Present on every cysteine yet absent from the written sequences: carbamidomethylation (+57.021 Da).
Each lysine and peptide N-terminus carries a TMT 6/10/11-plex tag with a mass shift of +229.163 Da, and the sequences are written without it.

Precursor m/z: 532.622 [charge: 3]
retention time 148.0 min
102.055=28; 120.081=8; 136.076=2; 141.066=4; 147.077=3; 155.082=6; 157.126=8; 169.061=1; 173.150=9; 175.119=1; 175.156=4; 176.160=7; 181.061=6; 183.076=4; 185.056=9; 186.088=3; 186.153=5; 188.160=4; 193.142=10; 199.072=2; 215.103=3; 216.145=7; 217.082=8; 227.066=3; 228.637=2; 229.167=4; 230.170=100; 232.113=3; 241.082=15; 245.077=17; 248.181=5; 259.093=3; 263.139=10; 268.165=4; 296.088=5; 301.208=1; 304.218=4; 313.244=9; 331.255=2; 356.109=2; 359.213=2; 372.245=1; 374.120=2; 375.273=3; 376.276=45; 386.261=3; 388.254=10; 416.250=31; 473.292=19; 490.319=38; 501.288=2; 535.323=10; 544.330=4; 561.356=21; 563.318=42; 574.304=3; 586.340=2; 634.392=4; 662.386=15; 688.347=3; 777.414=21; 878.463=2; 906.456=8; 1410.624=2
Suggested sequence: WFVDEEANK, confident
Modified residues: only the fixed ones; Chemical formula: C68[13C]8H112N14[15N]2O21; Matched intensity: 74%; Bonds covered: 8 of 8; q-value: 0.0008
Explained peaks: {"whole tag": 230.170, "y1": 376.276, "b2": 563.318, "y2": 490.319, "b1": 416.250, "immonium E": 102.055, "y3": 561.356, "b4": 777.414, "y2-NH3": 473.292, "internal DE": 245.077, "b3": 662.386, "internal EE-H2O": 241.082, "a1": 388.254, "a2": 535.323, "internal DE-CO": 217.082, "immonium F": 120.081, "b5": 906.456, "a3": 634.392, "y3-NH3": 544.330, "internal DE-H2O": 227.066, "internal VD": 215.103, "internal AN": 186.088, "internal EE": 259.093, "a5": 878.463, "internal DEE-H2O": 356.109, "internal DEE": 374.120}

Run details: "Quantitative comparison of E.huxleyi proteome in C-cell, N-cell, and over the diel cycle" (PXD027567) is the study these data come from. The specimen is from Emiliania huxleyi. Quantitative TMT proteomics of whole-cell Emiliania huxleyi proteome over a 24 hour light/dark cycle, and comparing calcifying C-cells with non-calcifying N-cells. The design samples time points across the diel cycle. Digestion enzyme: trypsin. Recorded with HCD fragmentation (instrument: Q Exactive HF).